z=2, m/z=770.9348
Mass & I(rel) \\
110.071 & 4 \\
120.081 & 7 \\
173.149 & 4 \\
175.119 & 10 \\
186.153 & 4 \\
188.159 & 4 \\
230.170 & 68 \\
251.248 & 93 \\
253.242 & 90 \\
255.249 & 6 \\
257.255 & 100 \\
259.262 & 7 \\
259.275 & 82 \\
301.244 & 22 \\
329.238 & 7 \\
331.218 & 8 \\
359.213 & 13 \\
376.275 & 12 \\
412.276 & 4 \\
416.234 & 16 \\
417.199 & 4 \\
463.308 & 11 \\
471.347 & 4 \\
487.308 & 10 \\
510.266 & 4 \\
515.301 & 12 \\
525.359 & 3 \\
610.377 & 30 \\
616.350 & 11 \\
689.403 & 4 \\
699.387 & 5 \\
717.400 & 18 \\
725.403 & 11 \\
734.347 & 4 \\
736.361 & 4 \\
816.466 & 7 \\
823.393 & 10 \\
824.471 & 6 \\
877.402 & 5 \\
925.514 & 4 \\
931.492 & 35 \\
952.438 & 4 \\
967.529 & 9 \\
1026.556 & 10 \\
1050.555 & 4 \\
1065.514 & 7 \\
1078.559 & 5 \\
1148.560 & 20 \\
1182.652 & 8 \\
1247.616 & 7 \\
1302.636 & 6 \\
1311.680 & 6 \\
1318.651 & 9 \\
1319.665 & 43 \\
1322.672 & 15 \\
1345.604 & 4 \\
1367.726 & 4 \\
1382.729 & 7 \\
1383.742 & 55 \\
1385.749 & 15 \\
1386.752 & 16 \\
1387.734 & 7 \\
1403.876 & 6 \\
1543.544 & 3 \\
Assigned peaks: y_1 (376.275) | y_2 (463.308) | y_3 (610.377) | y_4 (725.403) | y_5 (824.471) | y_6 (925.514) | y_7 (1026.556) | y_9 (1182.652) | b_1 (359.213) | b_2 (416.234) | b_3 (515.301) | b_4 (616.350) | b_5 (717.400) | b_6 (816.466) | b_7 (931.492) | b_8 (1078.559) | b_5-18 (699.387) | a_1 (331.218) | a_3 (487.308) | a_5 (689.403) | internal TTVD (417.199) | imm. F (120.081) | tag ion (230.170)
Possible identities:
1. (+229.16)-EGVTTVDFSK(+229.16), 99%
Mods: a TMT 6/10/11-plex tag on the N-terminus and a TMT 6/10/11-plex tag on K10; Molecular formula: C63[13C]8H115N13[15N]2O22; Share of listed intensity explained: 30%; Cleavages seen: 9 of 9; From protein: Dynein axonemal intermediate chain 4 (MGAL_10B048870, A0A8B6GZR0); Position in protein: 110-119

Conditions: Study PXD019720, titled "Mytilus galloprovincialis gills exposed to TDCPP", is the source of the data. organism=Mytilus galloprovincialis. The sample: run type: fraction series; material: gills; mixed conditions: control, solvent control (acetone) and TDCPP 10 µg/L at 7 and 28 days; extract: high pH reversed-phase peptide fraction; fraction: fraction 4. Peptides were generated by digestion with trypsin. Spectra were acquired on LTQ Orbitrap Elite.